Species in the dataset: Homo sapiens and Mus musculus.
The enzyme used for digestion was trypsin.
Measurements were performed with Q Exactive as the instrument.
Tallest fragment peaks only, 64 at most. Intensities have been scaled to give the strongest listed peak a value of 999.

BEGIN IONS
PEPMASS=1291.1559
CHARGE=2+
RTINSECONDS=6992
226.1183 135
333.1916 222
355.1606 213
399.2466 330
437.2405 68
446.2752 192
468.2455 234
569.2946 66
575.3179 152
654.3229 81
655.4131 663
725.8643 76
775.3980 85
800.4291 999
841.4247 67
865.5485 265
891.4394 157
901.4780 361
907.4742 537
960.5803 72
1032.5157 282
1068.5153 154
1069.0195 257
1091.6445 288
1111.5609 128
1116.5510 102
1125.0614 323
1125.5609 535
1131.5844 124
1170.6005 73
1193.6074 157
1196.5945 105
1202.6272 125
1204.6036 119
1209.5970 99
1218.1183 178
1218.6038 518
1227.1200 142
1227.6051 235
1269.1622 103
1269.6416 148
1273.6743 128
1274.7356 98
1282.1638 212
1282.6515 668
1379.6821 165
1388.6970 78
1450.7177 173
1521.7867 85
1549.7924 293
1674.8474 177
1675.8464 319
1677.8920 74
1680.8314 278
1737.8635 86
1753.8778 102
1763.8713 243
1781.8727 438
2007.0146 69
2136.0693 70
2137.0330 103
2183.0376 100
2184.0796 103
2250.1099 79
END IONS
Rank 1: KNRPPGAADNTAWAVMTPQELWK (99%)
PTMs: none | Molecular formula: C115H177N33O33S | Precursor error: +2.5 ppm | Intensity explained: 76% | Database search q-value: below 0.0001 | Precursor neutral mass: 2580.297 Da | Order not fixed by the main ion series: N2-R3, P4-D9, N10-A12, P18-Q19
Peak labels: 226.1183 b2-NH3+; 333.1916 y2+; 355.1606 internal-PQE; 399.2466 b3+; 446.2752 y3+; 468.2455 internal-PQEL; 575.3179 y4+; 654.3229 internal-PQELW; 725.8643 b14++; 775.3980 b15++; 800.4291 y6+; 891.4394 b17++; 901.4780 y7+; 907.4742 b9+; 1032.5157 y8+; 1068.5153 b20++; 1069.0195 b20++ iso1; 1116.5510 b21-NH3++; 1125.0614 b21++; 1125.5609 b21++ iso1; 1131.5844 y9+; 1193.6074 b12+; 1202.6272 y10+; 1209.5970 b22-NH3++; 1218.1183 b22++; 1218.6038 y22-NH3++; 1227.1200 y22++; 1282.1638 p-H2O++; 1282.6515 p-NH3++; 1379.6821 b13+; 1388.6970 y11+; 1450.7177 b14+; 1521.7867 a15+; 1549.7924 b15+; 1674.8474 y14+; 1675.8464 y14+ iso1; 1680.8314 b16+; 1753.8778 a17+; 1763.8713 b17-H2O+; 1781.8727 b17+; 2007.0146 b19+; 2183.0376 y20+